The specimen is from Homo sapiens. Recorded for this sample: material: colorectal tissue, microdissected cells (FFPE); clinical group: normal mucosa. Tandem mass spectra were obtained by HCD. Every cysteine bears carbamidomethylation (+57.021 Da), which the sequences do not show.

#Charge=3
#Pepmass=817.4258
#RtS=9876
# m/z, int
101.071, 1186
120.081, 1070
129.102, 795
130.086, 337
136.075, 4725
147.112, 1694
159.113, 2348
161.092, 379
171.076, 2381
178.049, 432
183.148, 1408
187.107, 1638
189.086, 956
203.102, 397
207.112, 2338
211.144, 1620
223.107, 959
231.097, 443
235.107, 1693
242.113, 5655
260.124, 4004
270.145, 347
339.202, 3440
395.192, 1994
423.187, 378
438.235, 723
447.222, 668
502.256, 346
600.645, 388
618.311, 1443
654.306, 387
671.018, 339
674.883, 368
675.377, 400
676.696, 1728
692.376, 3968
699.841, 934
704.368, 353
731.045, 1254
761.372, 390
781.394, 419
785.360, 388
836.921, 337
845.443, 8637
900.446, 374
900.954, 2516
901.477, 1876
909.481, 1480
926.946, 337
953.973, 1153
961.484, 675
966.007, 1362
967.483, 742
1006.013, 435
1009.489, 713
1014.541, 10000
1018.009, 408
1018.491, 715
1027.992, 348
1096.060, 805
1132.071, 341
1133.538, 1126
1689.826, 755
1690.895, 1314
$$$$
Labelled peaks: 147.112: y1 +K; 438.235: y3 +YQ; 654.306: y5 +SE; 674.883: y11^2; 845.443: y14^2 +PED; 909.481: y15^2 +Q; 966.007: y16^2 +L; 1014.541: y17^2 +P; 1096.060: y18^2 +Y; 189.086: b2 +TS; 260.124: b3 +A; 423.187: b4 +Y; 761.372: b7 +PLQ; 129.102: y1-18; 130.086: y1-17; 836.921: y14-17^2; 900.954: y15-17^2; 1006.013: y17-17^2; 171.076: b2-18; 242.113: b3-18; 161.092: a2; 395.192: a4; 183.148: internal PL-28; 207.112: internal AY-28; 211.144: internal PL; 235.107: internal AY; 339.202: internal PLQ; 101.071: Q immonium; 136.075: Y immonium
Possible identities:
* TSAYPLQPEDVNLRVISEYQK | high, 99%
Formula: C109H172N28O36
Explained intensity: 67%
Source protein: N-acetylneuraminate-9-phosphate synthase (NANS, Q9NR45)